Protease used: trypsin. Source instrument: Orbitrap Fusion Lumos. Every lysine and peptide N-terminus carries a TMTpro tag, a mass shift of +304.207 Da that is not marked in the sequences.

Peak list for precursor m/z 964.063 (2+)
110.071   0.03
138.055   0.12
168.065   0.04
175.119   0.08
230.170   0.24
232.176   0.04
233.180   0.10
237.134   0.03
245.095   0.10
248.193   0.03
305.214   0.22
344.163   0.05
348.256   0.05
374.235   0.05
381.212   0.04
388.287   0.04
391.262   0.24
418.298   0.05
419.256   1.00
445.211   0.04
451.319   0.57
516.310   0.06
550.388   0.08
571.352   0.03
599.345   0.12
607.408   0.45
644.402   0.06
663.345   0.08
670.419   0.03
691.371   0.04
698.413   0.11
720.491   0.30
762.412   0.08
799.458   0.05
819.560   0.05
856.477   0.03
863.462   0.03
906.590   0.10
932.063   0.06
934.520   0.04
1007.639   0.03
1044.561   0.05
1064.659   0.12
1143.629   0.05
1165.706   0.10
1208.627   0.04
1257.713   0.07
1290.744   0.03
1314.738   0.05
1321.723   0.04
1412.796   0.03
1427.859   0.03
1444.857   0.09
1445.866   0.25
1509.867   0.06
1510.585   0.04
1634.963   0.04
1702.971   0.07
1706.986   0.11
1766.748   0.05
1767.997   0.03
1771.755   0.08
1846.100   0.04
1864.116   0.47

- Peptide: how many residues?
  13 residues.

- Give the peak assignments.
  451.319 → y1
550.388 → y2
607.408 → y3
720.491 → y4
819.560 → y5
906.590 → y6
1007.639 → y7
1064.659 → y8
1165.706 → y9
419.256 → b1
516.310 → b2
663.345 → b3
762.412 → b4
863.462 → b5
1444.857 → y12-64
599.345 → b3-64
698.413 → b4-64
799.458 → b5-64
856.477 → b6-64
1044.561 → b8-64
1143.629 → b9-64
1412.796 → b12-64
391.262 → a1
932.063 → precursor-64^2
245.095 → PM[+15.9949] internal
344.163 → PM[+15.9949]V internal
445.211 → PM[+15.9949]VT internal
305.214 → intact tag

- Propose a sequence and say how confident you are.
  NPM[+15.9949]VTGTSVLGVK - confident

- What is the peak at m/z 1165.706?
  Peak m/z 1165.706 -> y9: the last 9 residues (TGTSVLGVK), charge 1+.